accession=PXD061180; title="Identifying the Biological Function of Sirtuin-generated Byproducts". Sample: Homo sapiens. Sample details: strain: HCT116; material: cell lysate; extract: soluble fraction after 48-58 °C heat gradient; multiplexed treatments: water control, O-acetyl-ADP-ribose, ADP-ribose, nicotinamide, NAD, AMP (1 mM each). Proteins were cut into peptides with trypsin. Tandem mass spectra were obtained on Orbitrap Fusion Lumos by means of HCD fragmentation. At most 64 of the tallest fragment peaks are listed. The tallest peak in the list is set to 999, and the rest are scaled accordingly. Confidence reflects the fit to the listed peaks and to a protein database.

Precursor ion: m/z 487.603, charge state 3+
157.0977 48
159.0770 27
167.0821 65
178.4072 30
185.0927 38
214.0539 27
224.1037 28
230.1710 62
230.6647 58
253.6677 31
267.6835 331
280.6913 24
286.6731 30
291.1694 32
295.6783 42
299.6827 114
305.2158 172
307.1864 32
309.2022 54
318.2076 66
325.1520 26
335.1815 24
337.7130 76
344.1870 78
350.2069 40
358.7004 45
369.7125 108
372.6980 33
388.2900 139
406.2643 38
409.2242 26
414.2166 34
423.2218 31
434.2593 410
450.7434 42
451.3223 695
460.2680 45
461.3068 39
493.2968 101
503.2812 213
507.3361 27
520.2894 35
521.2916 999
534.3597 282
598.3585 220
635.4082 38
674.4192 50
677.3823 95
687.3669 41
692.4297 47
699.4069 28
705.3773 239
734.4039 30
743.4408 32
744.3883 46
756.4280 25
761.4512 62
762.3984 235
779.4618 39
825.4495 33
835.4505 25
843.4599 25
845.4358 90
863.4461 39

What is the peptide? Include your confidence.
[+304.2071]-ESPSGTM[+15.9949]K[+304.2071] - very high, 99%

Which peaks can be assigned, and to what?
521.2916: b2, 451.3223: y1, 434.2593: b1, 267.6835: y2-CH4SO²⁺, 534.3597: y2-CH4SO, 705.3773: b4, 762.3984: b5, 598.3585: y2, 503.2812: b2-H2O, 305.2158: cleaved tag, 299.6827: y2²⁺, 369.7125: y4-H2O²⁺, 493.2968: a2, 677.3823: a4, 845.4358: b6-H2O, 318.2076: y3-CH4SO²⁺, 167.0821: internal-SP-H2O, 157.0977: internal-SP-CO, 692.4297: y4-CH4SO, 744.3883: b5-H2O, 687.3669: b4-H2O, 350.2069: y3²⁺, 863.4461: b6, 779.4618: y5-CH4SO, 185.0927: internal-SP, 635.4082: y3-CH4SO, 406.2643: a1, 825.4495: y5-H2O, 291.1694: y2-NH3²⁺, 734.4039: a5, 699.4069: y3, 159.0770: internal-GT, 756.4280: y4, 835.4505: a6, 843.4599: y5

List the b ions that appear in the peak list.
b1, b2, b4, b5 and b6.

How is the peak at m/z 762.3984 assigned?
The signal at m/z 762.3984 corresponds to b5, namely the first 5 residues (ESPSG), charge 1+.

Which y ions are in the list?
y1, y2, y3, y4 and y5.